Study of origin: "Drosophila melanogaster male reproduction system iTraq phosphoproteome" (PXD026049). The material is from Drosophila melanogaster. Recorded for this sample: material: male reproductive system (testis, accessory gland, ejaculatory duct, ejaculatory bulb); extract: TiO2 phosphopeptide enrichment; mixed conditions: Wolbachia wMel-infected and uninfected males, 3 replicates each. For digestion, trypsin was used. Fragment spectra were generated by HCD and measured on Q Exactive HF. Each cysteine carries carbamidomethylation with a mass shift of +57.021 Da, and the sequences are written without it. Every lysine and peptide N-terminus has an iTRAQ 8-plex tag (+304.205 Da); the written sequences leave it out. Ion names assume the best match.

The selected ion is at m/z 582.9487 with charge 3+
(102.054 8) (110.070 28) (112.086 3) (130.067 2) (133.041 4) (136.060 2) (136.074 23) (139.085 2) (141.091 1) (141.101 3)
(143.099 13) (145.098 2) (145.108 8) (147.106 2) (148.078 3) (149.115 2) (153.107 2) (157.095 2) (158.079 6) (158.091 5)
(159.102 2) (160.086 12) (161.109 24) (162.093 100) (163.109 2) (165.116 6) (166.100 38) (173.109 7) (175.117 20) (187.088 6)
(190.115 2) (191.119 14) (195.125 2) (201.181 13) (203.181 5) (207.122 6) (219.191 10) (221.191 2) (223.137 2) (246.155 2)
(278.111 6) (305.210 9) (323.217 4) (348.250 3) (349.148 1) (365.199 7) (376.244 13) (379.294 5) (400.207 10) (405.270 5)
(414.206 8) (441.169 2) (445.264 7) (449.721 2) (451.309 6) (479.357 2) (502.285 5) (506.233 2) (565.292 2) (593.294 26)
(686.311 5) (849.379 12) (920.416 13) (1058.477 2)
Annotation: 175.117 y1 +R, 246.155 y2 +A, 686.311 y5 +YNY, 849.379 y6 +Y, 920.416 y7 +A, 376.244 b1 +A, 593.294 b3 +CG, 414.206 b5^2 +PH, 449.721 b6^2 +A, 158.091 y1-17, 506.233 y4-17, 348.250 a1, 349.148 NYA internal, 441.169 YYN internal, 110.070 imm H, 112.086 imm R-17, 133.041 imm C(cam), 136.074 imm Y, 305.210 cleaved tag
Call: ACGPHAYYNYAR
Confidence: 0.99
Modified residues: only the fixed ones
Chemical formula: C71[13C]7H111N22[15N]O21S
Calculated monoisotopic mass: 1745.8251 Da
Intensity explained: 33%
Precursor neutral mass: 1745.824 Da
Order not shown by the fragments: C2-G3, P4-H5, Y8-Y10